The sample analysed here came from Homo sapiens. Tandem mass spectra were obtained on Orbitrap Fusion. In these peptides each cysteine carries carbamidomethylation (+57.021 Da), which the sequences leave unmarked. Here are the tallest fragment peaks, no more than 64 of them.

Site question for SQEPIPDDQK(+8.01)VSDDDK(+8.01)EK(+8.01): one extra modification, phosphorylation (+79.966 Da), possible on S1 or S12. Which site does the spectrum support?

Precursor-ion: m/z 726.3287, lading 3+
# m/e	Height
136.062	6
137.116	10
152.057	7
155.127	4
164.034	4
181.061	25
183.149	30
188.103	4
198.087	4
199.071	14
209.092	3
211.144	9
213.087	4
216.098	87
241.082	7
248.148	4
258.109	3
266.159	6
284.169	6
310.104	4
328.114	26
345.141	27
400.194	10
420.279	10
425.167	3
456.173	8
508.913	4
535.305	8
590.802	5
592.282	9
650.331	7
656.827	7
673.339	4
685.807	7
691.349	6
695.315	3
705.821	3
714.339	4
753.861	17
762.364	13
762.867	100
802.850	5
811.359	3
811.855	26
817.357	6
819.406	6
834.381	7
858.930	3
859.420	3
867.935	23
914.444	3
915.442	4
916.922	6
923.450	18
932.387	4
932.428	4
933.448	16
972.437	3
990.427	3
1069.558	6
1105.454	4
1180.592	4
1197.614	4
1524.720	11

The observation of b2+ at 216.098, b3+ at 345.141 and y13++ at 811.855 is consistent with S12 and inconsistent with S1. Assigned site S12: SQEPIPDDQK(+8.01)VS(+79.97)DDDK(+8.01)EK(+8.01).

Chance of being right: 99%
Fragment ions: {"y1-H2O+": 137.116, "y1+": 155.127, "int. PI-CO": 183.149, "a2+": 188.103, "b2-H2O+": 198.087, "b2-NH3+": 199.071, "int. PI": 211.144, "int. PD": 213.087, "b2+": 216.098, "int. QE": 258.109, "y2-H2O+": 266.159, "y2+": 284.169, "b3-NH3+": 328.114, "b3+": 345.141, "y3+": 420.279, "b4-NH3+": 425.167, "int. PDDQ": 456.173, "y4+": 535.305, "int. PDDQK(+8.01)": 592.282, "y5+": 650.331, "y11-H3PO4++": 656.827, "int. PDDQK(+8.01)V": 691.349, "y11++": 705.821, "y12-H3PO4++": 714.339, "y13-H3PO4++": 762.867, "y13-H2O++": 802.850, "y13++": 811.855, "y14-H3PO4++": 819.406, "y7-H3PO4+": 834.381, "y15-H3PO4++": 867.935, "y15++": 916.922, "y8-H3PO4+": 933.448, "y16-H2O++": 972.437, "y9-H3PO4+": 1069.558, "y10-H3PO4+": 1197.614, "y13-H3PO4+": 1524.720}